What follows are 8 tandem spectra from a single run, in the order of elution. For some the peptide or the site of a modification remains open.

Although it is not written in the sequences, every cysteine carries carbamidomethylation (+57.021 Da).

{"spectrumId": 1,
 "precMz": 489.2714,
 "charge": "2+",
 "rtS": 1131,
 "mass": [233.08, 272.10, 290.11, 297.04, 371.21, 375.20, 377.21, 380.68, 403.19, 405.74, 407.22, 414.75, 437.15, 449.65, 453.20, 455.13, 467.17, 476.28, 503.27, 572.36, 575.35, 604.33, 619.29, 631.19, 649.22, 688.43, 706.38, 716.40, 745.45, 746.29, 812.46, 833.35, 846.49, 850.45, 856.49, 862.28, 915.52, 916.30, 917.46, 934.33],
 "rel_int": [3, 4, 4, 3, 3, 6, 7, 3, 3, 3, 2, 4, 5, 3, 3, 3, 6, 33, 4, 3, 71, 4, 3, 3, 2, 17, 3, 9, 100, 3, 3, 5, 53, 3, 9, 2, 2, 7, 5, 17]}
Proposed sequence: MTGLVVTTR (prob. 99%)
Modifications: none; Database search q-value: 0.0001; Taxon: Periconia digitata; Residues whose order the peaks leave open: T7-R9
Fragment matches:
377.21  y3
476.28  y4
575.35  y5
688.43  y6
745.45  y7
846.49  y8
290.11  b3
403.19  b4
414.75  y8-H2O++
272.10  b3-H2O
375.20  a4

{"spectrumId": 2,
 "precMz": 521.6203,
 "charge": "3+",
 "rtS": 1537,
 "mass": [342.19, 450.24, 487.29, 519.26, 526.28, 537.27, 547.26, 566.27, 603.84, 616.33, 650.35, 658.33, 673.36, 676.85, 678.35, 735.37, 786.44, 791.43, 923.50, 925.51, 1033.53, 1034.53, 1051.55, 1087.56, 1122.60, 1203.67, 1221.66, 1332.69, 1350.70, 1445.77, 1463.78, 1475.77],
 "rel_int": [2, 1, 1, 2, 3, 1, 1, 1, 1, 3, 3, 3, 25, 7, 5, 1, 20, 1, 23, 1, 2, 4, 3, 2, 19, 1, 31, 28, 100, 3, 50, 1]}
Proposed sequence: VLEVAQHLGENVVR (prob. 99%)
Modifications: none; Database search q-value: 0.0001; Taxon: Periconia digitata; Residues whose order the peaks leave open: N11-R14
Fragment matches:
487.29  y4
616.33  y5
673.36  y6
786.44  y7
923.50  y8
1051.55  y9
526.28  y9++
1122.60  y10
1221.66  y11
1350.70  y12
1463.78  y13
1034.53  y9-NH3
1332.69  y12-H2O
1445.77  y13-H2O
450.24  internal-AQHL

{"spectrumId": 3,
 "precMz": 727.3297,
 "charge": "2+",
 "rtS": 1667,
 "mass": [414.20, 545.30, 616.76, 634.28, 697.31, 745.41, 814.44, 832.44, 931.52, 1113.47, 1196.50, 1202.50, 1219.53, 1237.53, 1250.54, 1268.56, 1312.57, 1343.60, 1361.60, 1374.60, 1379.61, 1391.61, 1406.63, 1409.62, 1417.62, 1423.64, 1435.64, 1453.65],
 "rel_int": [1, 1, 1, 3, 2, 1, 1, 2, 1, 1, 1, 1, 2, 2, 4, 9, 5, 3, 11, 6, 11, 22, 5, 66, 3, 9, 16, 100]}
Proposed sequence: AAPTEVSSILEQR and an iron(III) ion in place of three protons (+52.911 Da), position not fixed by the fragments (prob. 40%) or other (prob. 60%)
Fragment matches:
545.30  y4
745.41  y6
832.44  y7
931.52  y8
1113.47  y9
414.20  y3-H2O
814.44  y7-H2O
1196.50  y10-H2O
1453.65  parent

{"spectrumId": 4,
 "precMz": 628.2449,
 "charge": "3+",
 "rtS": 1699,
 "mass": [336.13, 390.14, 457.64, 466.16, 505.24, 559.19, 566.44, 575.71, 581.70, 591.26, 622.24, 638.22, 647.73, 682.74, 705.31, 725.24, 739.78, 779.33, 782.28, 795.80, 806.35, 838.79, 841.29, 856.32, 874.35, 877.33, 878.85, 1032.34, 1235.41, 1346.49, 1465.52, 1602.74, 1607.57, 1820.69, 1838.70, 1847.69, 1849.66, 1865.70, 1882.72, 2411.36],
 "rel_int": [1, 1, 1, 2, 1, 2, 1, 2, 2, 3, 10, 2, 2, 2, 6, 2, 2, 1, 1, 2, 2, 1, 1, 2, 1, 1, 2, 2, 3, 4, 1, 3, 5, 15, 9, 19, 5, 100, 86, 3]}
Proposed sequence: QFMIQGGDFTNGDGTGGK and an iron(III) ion in place of three protons (+52.911 Da), position not fixed by the fragments (prob. 40%) or other (prob. 60%)
Fragment matches:
591.26  y7
705.31  y8
806.35  y9
1235.41  y13
1607.57  y16
390.14  b3-NH3
622.24  parent-H2O+++

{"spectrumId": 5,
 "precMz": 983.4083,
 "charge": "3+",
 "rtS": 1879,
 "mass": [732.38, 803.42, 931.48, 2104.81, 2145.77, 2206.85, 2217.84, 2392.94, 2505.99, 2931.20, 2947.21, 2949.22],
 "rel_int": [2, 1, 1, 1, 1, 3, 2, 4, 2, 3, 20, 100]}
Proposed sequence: DNLTLWTSSDGAEAETSGEGAAATTPAGSK with an iron(III) ion in place of three protons (+52.911 Da); the site is not settled (prob. 40%) or other (prob. 60%)
Fragment matches:
732.38  y8
803.42  y9
931.48  y11
2104.81  y23
2145.77  b21

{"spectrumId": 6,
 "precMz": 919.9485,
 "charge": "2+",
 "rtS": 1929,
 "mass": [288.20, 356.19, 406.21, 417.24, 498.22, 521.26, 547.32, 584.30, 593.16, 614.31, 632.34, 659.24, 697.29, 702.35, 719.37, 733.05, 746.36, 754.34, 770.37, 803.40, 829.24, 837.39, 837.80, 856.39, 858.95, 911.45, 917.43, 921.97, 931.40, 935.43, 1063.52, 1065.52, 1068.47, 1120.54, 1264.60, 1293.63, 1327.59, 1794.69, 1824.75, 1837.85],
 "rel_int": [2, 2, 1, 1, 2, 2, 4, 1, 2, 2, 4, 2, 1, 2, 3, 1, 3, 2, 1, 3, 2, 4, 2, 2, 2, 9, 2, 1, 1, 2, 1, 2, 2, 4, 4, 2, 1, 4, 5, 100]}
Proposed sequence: YALGGLGSGFANNAEELR (prob. 90%)
Modifications: none; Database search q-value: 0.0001; Taxon: Periconia digitata; Residues whose order the peaks leave open: Y1-L3, G4-L6, F10-A14, E16-R18
Fragment matches:
417.24  y3
1063.52  y9
1120.54  y10
1264.60  y12
746.36  y15++
632.34  b7
719.37  b8
1293.63  b14
911.45  parent-NH3++

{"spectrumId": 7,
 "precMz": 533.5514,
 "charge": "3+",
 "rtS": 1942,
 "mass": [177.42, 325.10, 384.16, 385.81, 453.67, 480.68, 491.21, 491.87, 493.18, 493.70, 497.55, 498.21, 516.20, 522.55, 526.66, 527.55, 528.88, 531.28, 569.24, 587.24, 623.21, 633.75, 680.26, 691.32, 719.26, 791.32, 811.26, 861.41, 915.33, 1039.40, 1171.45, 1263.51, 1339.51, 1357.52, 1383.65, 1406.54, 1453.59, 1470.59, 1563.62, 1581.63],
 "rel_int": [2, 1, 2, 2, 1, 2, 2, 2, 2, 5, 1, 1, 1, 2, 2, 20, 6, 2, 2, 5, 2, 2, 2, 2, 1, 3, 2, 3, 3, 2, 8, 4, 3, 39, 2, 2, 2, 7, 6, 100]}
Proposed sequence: not identified

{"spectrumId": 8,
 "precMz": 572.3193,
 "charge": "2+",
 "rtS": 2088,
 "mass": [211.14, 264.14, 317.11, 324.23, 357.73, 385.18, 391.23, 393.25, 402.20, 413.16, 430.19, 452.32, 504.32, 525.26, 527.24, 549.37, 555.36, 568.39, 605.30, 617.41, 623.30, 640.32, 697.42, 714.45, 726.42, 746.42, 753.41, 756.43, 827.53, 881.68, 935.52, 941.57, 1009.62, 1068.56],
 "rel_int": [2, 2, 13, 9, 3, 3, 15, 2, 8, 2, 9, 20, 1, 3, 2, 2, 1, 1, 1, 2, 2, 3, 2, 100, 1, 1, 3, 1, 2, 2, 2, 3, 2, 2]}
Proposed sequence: SDNIPLIKPF (prob. 99%)
Modifications: none; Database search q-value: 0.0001; Taxon: Periconia digitata; Residues whose order the peaks leave open: S1-D2, K8-F10
Fragment matches:
391.23  y3
504.32  y4
617.41  y5
714.45  y6
357.73  y6++
827.53  y7
941.57  y8
317.11  b3
430.19  b4
527.24  b5
640.32  b6
753.41  b7
697.42  y6-NH3
413.16  b4-NH3
623.30  b6-NH3
402.20  a4
324.23  internal-IPL
452.32  internal-PLIK

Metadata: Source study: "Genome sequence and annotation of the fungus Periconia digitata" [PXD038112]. Material from Periconia digitata was analysed. The peptides result from digestion with trypsin. The mass spectrometer was timsTOF Pro.